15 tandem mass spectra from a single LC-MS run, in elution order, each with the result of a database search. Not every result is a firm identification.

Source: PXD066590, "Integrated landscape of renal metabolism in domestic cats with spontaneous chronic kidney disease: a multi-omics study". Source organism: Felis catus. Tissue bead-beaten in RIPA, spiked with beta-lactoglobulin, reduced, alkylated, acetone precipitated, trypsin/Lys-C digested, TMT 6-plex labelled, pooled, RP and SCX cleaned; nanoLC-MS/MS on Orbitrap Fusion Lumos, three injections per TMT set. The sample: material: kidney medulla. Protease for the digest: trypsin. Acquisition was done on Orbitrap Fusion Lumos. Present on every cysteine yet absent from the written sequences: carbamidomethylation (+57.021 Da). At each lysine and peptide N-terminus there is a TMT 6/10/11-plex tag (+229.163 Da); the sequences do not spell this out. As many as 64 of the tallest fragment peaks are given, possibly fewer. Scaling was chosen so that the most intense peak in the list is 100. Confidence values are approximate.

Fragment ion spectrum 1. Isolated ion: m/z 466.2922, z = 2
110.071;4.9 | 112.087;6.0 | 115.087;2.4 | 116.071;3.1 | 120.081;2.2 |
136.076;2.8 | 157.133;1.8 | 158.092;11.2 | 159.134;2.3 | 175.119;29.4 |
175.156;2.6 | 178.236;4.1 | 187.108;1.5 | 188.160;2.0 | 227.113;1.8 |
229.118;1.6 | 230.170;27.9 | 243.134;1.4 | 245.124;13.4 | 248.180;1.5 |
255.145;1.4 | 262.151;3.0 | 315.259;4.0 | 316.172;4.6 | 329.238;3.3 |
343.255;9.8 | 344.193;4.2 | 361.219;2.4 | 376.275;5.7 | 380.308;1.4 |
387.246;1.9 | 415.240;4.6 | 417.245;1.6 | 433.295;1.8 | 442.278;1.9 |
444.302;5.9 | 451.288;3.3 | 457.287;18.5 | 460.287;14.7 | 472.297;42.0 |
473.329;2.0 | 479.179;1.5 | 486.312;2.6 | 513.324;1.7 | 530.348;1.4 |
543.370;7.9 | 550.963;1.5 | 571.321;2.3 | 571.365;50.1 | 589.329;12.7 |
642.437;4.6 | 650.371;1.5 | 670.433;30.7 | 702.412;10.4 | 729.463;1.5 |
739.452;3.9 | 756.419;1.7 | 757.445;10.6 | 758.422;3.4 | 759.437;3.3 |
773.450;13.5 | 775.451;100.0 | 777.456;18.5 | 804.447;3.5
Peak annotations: nothing assigned
Suggested sequence: no peptide assigned

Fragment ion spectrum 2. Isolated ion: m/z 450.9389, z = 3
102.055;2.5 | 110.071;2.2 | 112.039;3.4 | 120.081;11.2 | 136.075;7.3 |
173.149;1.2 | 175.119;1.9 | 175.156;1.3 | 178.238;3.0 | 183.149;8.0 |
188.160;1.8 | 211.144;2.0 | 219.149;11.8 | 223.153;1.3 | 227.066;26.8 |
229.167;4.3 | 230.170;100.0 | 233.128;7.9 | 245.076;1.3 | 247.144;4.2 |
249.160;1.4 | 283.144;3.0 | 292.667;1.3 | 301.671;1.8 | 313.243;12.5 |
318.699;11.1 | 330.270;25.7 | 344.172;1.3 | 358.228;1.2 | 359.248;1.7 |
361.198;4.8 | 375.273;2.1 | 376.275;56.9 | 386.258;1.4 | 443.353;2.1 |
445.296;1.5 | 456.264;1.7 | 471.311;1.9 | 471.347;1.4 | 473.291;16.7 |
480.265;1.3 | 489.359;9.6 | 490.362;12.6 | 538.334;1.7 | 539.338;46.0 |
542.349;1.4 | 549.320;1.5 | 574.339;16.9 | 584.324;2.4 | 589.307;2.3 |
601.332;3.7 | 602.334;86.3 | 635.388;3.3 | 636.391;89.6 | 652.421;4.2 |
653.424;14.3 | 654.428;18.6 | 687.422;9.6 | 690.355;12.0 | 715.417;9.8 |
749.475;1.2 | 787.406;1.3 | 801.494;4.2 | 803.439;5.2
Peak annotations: nothing assigned
Suggested sequence: no confident match

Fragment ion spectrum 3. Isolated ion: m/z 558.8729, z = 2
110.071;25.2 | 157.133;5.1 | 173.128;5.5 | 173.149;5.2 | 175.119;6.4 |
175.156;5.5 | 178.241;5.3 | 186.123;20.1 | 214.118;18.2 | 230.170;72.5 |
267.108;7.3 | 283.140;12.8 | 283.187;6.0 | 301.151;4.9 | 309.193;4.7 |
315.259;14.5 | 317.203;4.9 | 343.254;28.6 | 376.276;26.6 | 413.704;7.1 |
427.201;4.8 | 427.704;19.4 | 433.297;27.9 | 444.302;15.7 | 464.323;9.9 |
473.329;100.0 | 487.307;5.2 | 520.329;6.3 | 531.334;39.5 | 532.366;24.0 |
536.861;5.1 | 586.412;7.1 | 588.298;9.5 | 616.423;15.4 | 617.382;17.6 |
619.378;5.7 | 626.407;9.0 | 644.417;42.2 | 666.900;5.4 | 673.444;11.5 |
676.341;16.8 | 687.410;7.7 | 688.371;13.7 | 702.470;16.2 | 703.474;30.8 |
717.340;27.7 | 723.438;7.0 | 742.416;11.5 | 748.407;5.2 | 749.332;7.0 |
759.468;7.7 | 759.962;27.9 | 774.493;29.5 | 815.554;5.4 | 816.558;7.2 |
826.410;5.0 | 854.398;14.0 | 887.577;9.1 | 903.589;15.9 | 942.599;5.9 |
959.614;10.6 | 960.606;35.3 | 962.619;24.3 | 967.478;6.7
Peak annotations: nothing assigned
Suggested sequence: no peptide assigned

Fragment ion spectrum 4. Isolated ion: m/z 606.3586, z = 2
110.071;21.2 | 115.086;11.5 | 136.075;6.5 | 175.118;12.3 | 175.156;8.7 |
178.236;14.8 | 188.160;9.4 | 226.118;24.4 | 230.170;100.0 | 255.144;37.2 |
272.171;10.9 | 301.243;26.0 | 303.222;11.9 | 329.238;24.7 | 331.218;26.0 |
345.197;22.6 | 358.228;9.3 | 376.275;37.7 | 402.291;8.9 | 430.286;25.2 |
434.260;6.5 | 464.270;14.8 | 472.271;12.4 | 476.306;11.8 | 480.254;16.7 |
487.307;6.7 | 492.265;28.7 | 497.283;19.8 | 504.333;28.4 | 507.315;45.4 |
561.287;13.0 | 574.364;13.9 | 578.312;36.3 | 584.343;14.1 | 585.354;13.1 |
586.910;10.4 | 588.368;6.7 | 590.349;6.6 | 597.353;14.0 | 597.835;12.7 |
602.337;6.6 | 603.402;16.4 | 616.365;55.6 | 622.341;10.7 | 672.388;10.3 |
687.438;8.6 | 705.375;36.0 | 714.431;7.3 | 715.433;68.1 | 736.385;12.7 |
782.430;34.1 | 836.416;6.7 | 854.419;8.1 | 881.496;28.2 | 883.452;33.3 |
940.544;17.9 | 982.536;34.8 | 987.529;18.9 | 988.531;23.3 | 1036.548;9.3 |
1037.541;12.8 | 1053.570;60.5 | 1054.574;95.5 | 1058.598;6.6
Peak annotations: nothing assigned
Suggested sequence: not identified

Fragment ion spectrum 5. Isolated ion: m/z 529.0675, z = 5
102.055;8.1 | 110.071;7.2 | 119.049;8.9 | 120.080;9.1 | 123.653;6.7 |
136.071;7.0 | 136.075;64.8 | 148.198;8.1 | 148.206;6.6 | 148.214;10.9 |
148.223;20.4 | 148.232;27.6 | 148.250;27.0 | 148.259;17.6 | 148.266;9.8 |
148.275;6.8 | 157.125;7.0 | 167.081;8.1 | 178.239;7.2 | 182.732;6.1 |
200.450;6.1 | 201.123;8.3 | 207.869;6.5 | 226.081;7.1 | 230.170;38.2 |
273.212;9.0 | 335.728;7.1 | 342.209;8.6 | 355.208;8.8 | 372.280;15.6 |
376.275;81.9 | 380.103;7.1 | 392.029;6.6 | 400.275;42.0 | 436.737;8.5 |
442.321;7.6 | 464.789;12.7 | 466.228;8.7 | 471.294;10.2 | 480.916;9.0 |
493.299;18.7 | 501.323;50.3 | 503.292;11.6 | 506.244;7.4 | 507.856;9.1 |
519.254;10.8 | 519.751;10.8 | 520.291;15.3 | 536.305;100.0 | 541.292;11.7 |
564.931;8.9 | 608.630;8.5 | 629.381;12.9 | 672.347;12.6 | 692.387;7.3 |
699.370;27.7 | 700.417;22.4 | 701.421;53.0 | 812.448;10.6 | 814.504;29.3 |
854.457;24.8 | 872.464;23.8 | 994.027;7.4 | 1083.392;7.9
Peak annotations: nothing assigned
Suggested sequence: unidentified

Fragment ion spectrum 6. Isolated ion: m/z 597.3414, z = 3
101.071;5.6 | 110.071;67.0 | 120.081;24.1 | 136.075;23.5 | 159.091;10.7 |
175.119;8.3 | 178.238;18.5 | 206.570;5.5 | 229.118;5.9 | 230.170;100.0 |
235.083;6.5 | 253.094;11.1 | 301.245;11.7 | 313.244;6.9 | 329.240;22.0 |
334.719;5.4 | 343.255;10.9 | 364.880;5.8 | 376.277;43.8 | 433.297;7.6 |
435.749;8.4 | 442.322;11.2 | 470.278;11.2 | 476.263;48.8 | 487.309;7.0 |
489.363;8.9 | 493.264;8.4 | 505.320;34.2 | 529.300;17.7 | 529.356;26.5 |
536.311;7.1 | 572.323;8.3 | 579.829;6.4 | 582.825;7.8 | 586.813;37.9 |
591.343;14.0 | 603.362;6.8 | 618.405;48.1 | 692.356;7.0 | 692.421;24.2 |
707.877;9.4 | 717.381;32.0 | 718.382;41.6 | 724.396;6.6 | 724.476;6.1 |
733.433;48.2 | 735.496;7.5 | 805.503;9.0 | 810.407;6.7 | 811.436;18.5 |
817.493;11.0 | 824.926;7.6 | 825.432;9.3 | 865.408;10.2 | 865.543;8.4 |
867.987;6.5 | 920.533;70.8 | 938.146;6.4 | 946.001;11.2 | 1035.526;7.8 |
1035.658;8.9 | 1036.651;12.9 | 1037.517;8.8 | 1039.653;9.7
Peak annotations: nothing assigned
Suggested sequence: unassigned

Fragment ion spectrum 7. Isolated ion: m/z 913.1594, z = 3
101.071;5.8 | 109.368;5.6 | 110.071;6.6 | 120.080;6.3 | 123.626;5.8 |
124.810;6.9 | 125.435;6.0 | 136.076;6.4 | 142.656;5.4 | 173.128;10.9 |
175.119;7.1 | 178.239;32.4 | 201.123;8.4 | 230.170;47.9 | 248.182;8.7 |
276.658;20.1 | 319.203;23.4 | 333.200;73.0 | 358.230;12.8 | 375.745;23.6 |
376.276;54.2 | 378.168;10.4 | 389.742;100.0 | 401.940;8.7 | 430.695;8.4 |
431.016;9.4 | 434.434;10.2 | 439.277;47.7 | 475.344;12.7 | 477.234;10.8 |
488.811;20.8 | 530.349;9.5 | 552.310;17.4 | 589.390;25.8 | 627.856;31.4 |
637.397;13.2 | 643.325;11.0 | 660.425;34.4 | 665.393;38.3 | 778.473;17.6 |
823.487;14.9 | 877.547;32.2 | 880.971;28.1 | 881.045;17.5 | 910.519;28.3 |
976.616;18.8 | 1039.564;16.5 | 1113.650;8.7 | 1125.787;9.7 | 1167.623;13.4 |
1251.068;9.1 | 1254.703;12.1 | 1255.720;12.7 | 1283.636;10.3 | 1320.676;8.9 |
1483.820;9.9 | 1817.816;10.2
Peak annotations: nothing assigned
Suggested sequence: unassigned
Part of the spectrum fits: GAHGIIVVYDVTDQESYANVK [z=3] - 358.230 b2, 376.276 y1, 475.344 y2, 552.310 b4, 589.390 y3, 660.425 y4, 665.393 b5, 778.473 b6, 823.487 y5, 877.547 b7, 910.519 y6, 976.616 b8, 1039.564 y7, 1167.623 y8, 1254.703 b10

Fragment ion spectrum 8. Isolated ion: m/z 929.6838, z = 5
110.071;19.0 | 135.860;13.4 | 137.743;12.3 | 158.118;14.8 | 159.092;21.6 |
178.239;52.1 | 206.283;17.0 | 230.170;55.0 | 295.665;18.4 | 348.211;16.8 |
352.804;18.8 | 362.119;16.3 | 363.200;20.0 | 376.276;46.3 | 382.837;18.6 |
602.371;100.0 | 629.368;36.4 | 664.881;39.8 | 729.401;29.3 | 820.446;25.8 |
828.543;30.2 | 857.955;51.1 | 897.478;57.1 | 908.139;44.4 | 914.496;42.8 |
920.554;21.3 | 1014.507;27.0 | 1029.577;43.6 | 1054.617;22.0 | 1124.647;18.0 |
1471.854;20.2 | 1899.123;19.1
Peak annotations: nothing assigned
Suggested sequence: no peptide assigned

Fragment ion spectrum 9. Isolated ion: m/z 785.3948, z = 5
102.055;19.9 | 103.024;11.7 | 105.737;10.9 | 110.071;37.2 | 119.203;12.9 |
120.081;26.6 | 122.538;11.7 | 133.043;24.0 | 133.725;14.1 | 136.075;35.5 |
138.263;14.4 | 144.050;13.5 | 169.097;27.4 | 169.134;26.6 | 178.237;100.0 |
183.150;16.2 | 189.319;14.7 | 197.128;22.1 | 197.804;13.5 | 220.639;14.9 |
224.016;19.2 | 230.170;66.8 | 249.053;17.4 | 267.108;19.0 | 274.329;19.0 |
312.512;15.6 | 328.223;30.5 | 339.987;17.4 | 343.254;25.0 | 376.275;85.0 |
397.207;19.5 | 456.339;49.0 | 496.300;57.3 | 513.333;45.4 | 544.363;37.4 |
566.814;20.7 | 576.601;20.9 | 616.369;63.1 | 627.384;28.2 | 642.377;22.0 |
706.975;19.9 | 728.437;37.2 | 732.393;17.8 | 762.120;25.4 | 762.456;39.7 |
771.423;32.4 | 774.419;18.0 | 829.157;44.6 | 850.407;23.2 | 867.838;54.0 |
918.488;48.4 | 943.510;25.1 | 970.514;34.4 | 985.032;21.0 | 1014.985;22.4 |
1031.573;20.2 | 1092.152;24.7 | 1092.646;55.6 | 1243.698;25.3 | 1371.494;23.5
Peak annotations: nothing assigned
Suggested sequence: no reliable match

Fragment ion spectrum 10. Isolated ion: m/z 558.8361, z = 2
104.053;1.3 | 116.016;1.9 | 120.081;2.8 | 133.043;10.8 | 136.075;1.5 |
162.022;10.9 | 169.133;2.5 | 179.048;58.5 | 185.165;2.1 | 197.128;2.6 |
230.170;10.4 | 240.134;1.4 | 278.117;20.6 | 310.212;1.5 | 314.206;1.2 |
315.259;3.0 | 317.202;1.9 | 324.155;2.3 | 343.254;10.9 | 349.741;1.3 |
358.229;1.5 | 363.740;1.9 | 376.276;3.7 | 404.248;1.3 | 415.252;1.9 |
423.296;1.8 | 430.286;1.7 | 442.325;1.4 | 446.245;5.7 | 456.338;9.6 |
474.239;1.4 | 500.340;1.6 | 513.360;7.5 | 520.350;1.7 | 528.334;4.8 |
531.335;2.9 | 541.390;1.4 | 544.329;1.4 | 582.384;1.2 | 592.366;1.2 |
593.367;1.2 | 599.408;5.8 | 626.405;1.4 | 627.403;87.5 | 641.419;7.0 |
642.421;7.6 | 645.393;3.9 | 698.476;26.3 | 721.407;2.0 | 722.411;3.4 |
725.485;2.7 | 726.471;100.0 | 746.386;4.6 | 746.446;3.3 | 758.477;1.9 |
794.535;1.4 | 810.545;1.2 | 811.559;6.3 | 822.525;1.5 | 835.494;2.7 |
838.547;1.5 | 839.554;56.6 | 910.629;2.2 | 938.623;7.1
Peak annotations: nothing assigned
Suggested sequence: no reliable match

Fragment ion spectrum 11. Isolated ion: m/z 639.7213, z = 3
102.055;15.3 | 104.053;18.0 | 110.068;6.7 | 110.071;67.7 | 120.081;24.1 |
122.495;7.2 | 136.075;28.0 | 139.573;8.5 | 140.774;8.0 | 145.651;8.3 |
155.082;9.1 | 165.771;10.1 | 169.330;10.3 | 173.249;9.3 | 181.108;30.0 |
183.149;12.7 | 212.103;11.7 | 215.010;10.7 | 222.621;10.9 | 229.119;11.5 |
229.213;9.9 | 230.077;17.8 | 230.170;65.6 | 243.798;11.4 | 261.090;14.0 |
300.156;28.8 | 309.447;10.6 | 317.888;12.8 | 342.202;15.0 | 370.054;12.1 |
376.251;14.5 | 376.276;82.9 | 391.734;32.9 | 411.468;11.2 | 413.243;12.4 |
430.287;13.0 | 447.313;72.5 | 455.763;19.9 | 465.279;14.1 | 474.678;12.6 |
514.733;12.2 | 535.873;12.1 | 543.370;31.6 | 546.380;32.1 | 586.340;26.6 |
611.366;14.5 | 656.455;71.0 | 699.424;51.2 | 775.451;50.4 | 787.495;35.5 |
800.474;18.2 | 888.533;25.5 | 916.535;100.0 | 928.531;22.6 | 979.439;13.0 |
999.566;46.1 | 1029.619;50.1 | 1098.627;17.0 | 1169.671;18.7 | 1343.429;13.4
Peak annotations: nothing assigned
Suggested sequence: unknown

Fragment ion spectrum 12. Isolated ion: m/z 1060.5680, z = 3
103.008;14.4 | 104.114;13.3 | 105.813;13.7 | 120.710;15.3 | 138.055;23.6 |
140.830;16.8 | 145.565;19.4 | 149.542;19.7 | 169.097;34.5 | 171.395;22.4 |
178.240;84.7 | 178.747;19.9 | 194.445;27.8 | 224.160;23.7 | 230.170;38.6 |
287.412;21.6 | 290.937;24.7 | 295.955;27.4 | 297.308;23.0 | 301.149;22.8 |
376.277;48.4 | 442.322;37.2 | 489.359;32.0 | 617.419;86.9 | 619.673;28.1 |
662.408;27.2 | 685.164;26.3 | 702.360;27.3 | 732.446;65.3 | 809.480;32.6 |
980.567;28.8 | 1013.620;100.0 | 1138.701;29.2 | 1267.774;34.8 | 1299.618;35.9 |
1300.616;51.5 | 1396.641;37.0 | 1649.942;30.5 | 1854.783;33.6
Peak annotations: nothing assigned
Suggested sequence: unidentified

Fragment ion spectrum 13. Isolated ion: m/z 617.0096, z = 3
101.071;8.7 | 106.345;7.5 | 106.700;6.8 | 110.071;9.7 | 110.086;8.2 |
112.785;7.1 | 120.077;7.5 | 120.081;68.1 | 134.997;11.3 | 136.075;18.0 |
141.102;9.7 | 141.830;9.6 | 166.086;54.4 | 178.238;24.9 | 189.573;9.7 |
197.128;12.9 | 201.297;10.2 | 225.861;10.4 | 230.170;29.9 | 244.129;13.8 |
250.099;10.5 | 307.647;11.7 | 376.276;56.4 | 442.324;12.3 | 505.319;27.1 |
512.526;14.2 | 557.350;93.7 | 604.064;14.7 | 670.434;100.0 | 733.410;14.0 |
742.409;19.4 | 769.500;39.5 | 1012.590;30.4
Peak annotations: nothing assigned
Suggested sequence: unassigned

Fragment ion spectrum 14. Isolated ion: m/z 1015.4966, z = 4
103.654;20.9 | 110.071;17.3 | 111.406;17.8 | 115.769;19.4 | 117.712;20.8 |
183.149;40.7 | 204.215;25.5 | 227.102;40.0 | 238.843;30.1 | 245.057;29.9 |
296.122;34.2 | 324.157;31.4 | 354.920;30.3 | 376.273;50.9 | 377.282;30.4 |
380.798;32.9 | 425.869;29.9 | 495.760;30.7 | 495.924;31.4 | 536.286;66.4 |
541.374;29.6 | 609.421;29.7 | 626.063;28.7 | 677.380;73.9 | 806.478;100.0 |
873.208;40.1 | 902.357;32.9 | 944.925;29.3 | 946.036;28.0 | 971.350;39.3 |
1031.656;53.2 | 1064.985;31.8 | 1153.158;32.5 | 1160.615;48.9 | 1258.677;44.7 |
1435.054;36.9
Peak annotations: nothing assigned
Suggested sequence: unknown

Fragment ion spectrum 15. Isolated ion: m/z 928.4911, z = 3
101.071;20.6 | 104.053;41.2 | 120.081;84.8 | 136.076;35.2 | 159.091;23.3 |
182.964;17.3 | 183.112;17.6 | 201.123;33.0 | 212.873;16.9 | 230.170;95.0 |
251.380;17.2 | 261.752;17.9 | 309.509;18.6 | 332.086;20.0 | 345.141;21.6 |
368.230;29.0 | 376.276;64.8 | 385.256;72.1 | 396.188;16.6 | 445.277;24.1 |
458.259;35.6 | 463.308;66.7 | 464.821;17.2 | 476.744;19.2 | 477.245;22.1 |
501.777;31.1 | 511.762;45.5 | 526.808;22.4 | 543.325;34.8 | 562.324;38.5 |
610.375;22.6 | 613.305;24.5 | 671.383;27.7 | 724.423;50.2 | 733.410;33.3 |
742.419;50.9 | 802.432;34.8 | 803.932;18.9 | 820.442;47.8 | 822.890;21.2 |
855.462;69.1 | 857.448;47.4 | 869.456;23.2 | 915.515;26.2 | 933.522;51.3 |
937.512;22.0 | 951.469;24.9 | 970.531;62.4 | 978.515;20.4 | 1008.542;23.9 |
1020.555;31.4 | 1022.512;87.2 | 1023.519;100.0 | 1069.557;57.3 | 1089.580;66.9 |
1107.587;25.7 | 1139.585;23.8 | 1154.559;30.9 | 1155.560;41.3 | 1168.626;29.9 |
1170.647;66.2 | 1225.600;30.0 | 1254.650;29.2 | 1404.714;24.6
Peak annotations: nothing assigned
Suggested sequence: no confident match